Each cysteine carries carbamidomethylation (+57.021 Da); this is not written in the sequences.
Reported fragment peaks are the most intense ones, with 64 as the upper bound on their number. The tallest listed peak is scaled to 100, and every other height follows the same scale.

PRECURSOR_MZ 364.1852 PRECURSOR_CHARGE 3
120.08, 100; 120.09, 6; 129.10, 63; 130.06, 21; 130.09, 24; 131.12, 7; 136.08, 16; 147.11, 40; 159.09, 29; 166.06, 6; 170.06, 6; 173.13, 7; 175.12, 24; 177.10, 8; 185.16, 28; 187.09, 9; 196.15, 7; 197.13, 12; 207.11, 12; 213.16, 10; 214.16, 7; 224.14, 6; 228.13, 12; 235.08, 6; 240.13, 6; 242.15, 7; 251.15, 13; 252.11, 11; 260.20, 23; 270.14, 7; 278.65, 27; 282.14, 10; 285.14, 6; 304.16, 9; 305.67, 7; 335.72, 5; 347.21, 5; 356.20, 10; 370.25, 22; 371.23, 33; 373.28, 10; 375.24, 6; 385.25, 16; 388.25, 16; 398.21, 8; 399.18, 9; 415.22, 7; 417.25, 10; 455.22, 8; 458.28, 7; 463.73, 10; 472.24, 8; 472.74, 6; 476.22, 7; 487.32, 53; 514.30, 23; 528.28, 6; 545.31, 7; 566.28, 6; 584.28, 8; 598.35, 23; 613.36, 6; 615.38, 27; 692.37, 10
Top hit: FNHFQIER
Assignment confidence: firm, 98%
Monoisotopic mass: 1089.5356 Da
Precursor error: -1.7 ppm
Matched intensity: 21%
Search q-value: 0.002
Specificity: one end was not made by the enzyme
Ion assignments: 175.12 [y1 +R], 304.16 [y2 +E], 417.25 [y3 +I], 545.31 [y4 +Q], 692.37 [y5 +F], 415.22 [y6^2+ +H], 472.24 [y7^2+ +N], 399.18 [b3 +FNH], 528.28 [y4-NH3], 463.73 [y7-NH3^2+], 120.08 [imm. F]

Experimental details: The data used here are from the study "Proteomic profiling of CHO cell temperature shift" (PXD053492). Organism: Cricetulus griseus. Sample details: strain: CHO-K1 (monoclonal antibody producing); material: cells; medium: SFM-II; treatment: 37 °C (no shift). The protease used was trypsin. Acquisition details: instrument Orbitrap Eclipse, fragmentation HCD.